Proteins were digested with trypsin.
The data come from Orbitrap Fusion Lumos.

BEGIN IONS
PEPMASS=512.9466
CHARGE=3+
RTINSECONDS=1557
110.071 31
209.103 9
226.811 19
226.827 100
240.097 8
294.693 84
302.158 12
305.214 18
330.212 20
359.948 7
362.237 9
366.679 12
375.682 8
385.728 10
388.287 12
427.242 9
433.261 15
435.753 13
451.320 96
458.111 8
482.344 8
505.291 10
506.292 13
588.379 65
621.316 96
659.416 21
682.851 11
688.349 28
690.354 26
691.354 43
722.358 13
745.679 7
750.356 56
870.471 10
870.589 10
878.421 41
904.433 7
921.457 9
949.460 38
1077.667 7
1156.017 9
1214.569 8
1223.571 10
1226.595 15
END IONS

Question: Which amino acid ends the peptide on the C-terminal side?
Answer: That is lysine (K).

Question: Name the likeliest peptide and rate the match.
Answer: (tmtpro)-GGSDEQAHK(tmtpro) - 99%

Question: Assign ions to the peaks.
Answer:
y1	451.320
y2	588.379
y2++	294.693
y3	659.416
y3++	330.212
b1	362.237
b3	506.292
b4	621.316
b5	750.356
b6	878.421
b7	949.460
y4-NH3++	385.728
a7	921.457
internal AH	209.103
imm. H	110.071
cleaved tag	305.214

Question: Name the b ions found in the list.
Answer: b1, b3, b4, b5, b6 and b7.

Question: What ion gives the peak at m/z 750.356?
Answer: m/z 750.356 is assigned as b5, that is, the first 5 residues (GGSDE), charge 1+.

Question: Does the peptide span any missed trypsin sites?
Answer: Count: 0.